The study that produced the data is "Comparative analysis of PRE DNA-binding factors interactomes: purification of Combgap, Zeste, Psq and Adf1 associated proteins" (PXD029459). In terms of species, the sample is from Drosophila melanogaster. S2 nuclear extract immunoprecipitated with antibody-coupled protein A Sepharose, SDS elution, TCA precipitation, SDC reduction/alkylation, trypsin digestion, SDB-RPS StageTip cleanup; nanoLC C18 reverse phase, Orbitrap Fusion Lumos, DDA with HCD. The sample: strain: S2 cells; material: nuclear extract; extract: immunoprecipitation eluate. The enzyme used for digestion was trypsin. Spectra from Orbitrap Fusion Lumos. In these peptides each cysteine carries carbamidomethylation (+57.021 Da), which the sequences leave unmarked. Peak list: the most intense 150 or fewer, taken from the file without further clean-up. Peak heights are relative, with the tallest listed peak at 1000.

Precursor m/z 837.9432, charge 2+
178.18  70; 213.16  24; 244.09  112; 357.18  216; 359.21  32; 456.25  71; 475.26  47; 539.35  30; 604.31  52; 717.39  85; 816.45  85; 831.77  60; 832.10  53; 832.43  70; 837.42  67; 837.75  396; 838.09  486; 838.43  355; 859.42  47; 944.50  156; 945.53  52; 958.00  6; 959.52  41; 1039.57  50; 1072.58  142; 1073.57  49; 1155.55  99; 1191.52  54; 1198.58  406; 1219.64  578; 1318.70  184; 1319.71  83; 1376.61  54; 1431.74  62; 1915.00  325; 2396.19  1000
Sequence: NELVFQQVLEQTAR
Assignment confidence: very high, 99%
Lower-ranked matches: none in contention
Mods: none
Elemental formula: C73H119N21O24
Calculated monoisotopic mass: 1673.8737 Da
Mass error: -1.1 ppm
Share of listed intensity explained: 31%
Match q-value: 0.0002
Source protein: U3 small nucleolar ribonucleoprotein protein MPP10 (Dmel\CG13097, Q9VLK1)
Position in protein: 85-98
Species: Drosophila melanogaster
Order not fixed by the main ion series: N1-E2, Q11-R14
Peaks accounted for: 475.26 = y4, 604.31 = y5, 717.39 = y6, 816.45 = y7, 944.50 = y8, 1072.58 = y9, 1219.64 = y10, 1318.70 = y11, 244.09 = b2, 357.18 = b3, 456.25 = b4, 859.42 = b7